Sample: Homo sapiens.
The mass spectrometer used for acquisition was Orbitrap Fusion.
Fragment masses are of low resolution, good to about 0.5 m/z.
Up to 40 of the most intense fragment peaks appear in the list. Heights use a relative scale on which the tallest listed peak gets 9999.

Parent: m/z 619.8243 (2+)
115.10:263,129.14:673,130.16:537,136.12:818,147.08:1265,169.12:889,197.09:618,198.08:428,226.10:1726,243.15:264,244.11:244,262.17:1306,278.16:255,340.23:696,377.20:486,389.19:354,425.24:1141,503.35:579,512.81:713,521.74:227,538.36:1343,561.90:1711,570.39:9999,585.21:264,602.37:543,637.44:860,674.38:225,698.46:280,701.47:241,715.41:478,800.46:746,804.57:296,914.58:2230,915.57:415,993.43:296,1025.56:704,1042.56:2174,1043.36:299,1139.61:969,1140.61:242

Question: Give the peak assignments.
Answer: 147.08 -> y1; 602.37 -> y6; 715.41 -> y7; 512.81 -> y9^2; 1139.61 -> y10; 570.39 -> y10^2; 129.14 -> y1-H2O; 243.15 -> y2-NH3; 698.46 -> y7-NH3; 197.09 -> b2-H2O; 1140.61 -> y10 13C

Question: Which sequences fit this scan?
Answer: VDQT(+79.97)LSALALK (confident, 99%)

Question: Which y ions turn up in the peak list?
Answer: y1, y6, y7, y9 and y10.